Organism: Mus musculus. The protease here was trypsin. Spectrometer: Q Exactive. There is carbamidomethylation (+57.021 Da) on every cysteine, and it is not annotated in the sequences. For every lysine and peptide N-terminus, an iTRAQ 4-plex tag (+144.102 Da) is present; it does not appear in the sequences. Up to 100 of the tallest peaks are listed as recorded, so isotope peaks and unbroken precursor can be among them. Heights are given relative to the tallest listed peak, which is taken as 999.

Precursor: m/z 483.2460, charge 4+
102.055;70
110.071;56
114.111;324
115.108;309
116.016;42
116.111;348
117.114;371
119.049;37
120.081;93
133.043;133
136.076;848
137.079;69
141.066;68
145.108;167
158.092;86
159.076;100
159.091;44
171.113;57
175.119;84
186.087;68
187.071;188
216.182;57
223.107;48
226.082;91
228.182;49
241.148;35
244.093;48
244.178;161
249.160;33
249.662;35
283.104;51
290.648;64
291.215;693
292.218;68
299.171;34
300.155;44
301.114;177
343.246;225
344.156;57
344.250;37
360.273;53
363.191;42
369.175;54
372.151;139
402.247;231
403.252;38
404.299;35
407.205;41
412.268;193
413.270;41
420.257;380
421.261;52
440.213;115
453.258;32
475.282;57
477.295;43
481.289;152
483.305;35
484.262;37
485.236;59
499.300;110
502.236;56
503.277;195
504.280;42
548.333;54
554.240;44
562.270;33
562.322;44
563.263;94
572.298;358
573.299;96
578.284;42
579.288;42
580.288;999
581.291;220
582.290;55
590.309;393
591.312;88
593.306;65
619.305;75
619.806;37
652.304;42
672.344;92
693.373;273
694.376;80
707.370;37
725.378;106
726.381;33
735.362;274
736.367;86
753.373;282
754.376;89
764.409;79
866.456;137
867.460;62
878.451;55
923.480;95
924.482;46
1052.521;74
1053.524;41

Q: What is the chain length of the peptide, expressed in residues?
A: 14 residues.

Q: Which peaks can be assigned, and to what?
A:
291.215,y1
420.257,y2
580.288,y3
290.648,y3 2+
693.373,y4
764.409,y5
878.451,y6
244.178,b1
343.246,b2
503.277,b3
590.309,b4
753.373,b5
866.456,b6
923.480,b7
1052.521,b8
402.247,y2-H2O
563.263,y3-NH3
572.298,b4-H2O
735.362,b5-H2O
216.182,a1
475.282,a3
725.378,a5
158.092,int. NA-CO
159.076,int. GE-CO
171.113,int. LG
186.087,int. NA
187.071,int. GE
226.082,int. EN-H2O
244.093,int. EN
283.104,int. GEN-H2O
299.171,int. NAL
300.155,int. LGE
301.114,int. GEN
372.151,int. GENA
102.055,imm. E
133.043,imm. C(cam)
136.076,imm. Y
145.108,whole tag
114.111,reporter ion
115.108,reporter ion
116.111,reporter ion
117.114,reporter ion
137.079,imm. Y iso1
292.218,y1 iso1
344.250,b2 iso1
403.252,y2-H2O iso1
421.261,y2 iso1
504.280,b3 iso1
573.299,b4-H2O iso1
581.291,y3 iso1
582.290,y3 iso2
591.312,b4 iso1
694.376,y4 iso1
726.381,a5 iso1
736.367,b5-H2O iso1
754.376,b5 iso1
867.460,b6 iso1
924.482,b7 iso1
1053.524,b8 iso1

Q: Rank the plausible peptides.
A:
* VVCSYLGENALCEK: 99%